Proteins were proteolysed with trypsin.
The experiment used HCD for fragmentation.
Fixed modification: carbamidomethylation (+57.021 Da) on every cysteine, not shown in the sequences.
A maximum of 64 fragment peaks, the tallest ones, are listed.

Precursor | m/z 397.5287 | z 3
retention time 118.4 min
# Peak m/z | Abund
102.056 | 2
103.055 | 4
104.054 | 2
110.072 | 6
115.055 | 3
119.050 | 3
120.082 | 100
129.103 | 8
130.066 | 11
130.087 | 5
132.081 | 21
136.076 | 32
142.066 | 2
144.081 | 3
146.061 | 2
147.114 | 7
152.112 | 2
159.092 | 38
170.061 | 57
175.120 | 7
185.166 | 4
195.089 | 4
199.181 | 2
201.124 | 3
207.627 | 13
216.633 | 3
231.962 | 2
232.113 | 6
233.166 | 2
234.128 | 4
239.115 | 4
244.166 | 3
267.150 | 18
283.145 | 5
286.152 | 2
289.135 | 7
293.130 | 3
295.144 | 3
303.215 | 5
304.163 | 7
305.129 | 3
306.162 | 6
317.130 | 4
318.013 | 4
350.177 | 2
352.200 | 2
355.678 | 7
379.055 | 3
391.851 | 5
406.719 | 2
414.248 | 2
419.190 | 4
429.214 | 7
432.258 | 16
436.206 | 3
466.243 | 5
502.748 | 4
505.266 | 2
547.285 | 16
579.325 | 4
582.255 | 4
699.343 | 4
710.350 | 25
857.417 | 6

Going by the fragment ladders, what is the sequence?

The precursor appears at m/z 397.5287 with charge 3+; its neutral mass is 1189.564 Da.

y-ion ladder, read starting at the C-terminus, from H2O plus a proton (19.018):
y1 147.114: +128.096 = K
y2 303.215: +156.101 = R
y3 432.258: +129.043 = E
y4 547.285: +115.027 = D
y5 710.350: +163.065 = Y
y6 857.417: +147.067 = F
Between the last y ion and the whole peptide (MH+): 333.15 = possibly F + W

The steps fix <gap 333.15>FYDERK, where a mass stands for residues that they leave open.

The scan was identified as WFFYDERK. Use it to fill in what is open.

333.15 = WF (calculated 333.148)
Calculated mass 1189.556 Da; observed 1189.564 Da.

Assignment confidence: firm
Annotation: {"imm(E)": 102.056, "imm(F)": 120.082, "y(1)-H2O": 129.103, "y(1)-NH3": 130.087, "imm(Y)": 136.076, "y(1)": 147.114, "y(2)++": 152.112, "imm(W)": 159.092, "y(3)-H2O++": 207.627, "y(3)++": 216.633, "FF-CO internal": 267.150, "ER internal": 286.152, "FF internal": 295.144, "y(2)": 303.215, "a(2)": 306.162, "y(5)++": 355.678, "precursor-NH3+++": 391.851, "y(3)-H2O": 414.248, "y(6)++": 429.214, "y(3)": 432.258, "y(7)++": 502.748, "y(4)": 547.285, "y(5)": 710.350, "y(6)": 857.417}